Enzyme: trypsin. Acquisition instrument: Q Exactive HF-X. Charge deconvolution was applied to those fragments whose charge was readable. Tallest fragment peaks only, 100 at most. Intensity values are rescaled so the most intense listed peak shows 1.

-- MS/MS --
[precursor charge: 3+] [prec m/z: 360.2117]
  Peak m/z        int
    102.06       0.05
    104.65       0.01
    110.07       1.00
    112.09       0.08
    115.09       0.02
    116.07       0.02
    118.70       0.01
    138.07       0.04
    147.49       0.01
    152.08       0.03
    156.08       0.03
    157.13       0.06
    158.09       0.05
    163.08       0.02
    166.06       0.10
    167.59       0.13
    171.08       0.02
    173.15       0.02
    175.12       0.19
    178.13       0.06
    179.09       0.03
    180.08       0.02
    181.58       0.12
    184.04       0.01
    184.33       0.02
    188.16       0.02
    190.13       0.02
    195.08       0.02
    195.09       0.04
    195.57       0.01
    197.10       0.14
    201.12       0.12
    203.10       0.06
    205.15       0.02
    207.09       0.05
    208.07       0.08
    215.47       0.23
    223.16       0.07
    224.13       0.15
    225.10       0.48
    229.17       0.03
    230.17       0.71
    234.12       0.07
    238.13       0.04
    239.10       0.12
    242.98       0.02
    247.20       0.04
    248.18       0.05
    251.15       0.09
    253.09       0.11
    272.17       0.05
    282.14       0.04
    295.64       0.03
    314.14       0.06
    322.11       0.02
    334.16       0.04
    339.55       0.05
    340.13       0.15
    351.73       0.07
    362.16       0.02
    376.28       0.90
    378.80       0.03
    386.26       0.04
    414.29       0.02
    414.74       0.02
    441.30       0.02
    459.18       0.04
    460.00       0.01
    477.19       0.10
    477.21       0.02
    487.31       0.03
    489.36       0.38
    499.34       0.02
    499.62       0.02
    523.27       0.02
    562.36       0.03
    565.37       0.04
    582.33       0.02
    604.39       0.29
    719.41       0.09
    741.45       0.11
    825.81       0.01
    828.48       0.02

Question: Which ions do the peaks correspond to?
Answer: 376.28 y1 +K[+229.1629]; 489.36 y2 +I; 604.39 y3 +D; 741.45 y4 +H; 828.48 y5 +S; 414.74 y5++; 251.15 b2 +LH; 238.13 b4++ +SH; 295.64 b5++ +D; 223.16 a2; 322.11 int. SHD-H2O; 340.13 int. SHD; 362.16 int. HSH; 477.19 int. HSHD; 110.07 Imm-H; 230.17 intact tag

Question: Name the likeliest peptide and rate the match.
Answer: LHSHDIK[+229.1629] (prob. 95%)

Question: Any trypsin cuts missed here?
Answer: None present.